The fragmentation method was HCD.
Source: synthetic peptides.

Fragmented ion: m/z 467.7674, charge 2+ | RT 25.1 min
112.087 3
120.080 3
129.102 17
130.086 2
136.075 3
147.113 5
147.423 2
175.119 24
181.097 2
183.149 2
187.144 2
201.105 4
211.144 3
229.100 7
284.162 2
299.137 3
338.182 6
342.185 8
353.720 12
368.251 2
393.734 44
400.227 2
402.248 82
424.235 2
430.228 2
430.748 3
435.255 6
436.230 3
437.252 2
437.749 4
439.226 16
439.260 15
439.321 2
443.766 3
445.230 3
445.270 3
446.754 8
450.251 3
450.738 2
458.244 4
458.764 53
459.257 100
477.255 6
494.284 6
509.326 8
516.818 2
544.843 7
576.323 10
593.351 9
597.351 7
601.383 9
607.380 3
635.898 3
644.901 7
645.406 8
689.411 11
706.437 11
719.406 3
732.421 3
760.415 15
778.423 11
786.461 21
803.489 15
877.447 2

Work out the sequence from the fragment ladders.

The precursor is at m/z 467.7674, its charge is 2+, and its neutral mass is 933.520 Da.

Reading the y ions from the C-terminus, with water plus a proton (19.018) as the start:
y1 175.119: +156.101 = R
y2 338.182: +163.063 = Y
y3 494.284: +156.102 = R
y4 593.351: +99.067 = V
y5 706.437: +113.086 = L/I
y6 803.489: +97.052 = P
Going from the last y ion to the whole peptide (MH+): 131.04 = M

b series, N-terminal residue first, counted from a proton (1.007):
b2 229.100: +228.093 = a gap (could be D + L/I, or E + V, or M + P, or N + N, in either order)
b3 342.185: +113.085 = L/I
b5 597.351: +255.166 = a gap (could be R + V, in either order)
b6 760.415: +163.064 = Y
Gap between the last b ion and the whole peptide (MH+, less water): 156.10 = R

Match = MPLVRYR, mass (calc.) = 933.522 Da. The ladders do not distinguish L from I.

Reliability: secure
Fragment assignments: y1+ (175.12) | y2+ (338.18) | y3+ (494.28) | y4+ (593.35) | y5+ (706.44) | y5++ (353.72) | y6+ (803.49) | y6++ (402.25) | b2+ (229.10) | b3+ (342.19) | b5+ (597.35) | b6+ (760.42) | y3-NH3+ (477.26) | y4-NH3+ (576.32) | y5-NH3+ (689.41) | y6-NH3+ (786.46) | y6-NH3++ (393.73) | a2+ (201.11) | a6+ (732.42) | parent-H2O++ (458.76) | parent-NH3++ (459.26) | int. PL-CO (183.15) | int. PL (211.14) | R-NH3 immonium (112.09) | Y immonium (136.08)